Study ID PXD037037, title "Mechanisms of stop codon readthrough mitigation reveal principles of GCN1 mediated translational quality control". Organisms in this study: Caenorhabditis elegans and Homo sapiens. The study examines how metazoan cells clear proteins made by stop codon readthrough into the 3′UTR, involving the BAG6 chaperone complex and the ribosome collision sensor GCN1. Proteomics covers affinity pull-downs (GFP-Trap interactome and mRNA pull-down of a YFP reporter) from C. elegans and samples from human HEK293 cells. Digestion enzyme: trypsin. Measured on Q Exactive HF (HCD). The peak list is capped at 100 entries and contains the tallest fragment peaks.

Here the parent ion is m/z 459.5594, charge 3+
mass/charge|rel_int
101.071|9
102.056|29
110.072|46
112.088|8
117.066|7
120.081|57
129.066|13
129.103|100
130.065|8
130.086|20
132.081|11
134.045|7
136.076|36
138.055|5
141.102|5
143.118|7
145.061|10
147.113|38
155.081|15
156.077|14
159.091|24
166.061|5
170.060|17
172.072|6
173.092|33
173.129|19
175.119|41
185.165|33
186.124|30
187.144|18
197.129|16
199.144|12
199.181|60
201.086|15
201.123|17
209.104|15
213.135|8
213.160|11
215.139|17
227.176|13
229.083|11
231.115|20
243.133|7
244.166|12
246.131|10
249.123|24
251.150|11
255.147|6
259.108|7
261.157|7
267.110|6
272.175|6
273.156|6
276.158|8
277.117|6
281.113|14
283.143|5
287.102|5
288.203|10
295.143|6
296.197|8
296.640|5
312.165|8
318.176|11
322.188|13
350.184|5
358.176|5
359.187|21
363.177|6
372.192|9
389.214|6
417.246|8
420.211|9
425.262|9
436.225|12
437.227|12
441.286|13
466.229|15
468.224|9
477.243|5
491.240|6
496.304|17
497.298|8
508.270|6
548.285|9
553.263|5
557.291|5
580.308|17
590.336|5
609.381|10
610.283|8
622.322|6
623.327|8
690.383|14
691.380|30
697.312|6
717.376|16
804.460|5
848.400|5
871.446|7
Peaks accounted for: 134.05 (y1) | 281.11 (y2) | 466.23 (y4) | 553.26 (y5) | 610.28 (y6) | 697.31 (y7) | 437.23 (b3) | 508.27 (b4) | 622.32 (b12^2) | 296.64 (y6-18^2) | 272.18 (a2) | 110.07 (H immonium) | 120.08 (F immonium) | 159.09 (W immonium)
Proposed peptide: WLHAATSGSGKFD
Reliability: confident
Elemental formula: C62H89N17O19
Calculated mass: 1375.6521 Da
Protein: Nucleoside hydrolase (Y43F8C.13, Q9XWN7)
Location: 326-338
Taxon: Caenorhabditis elegans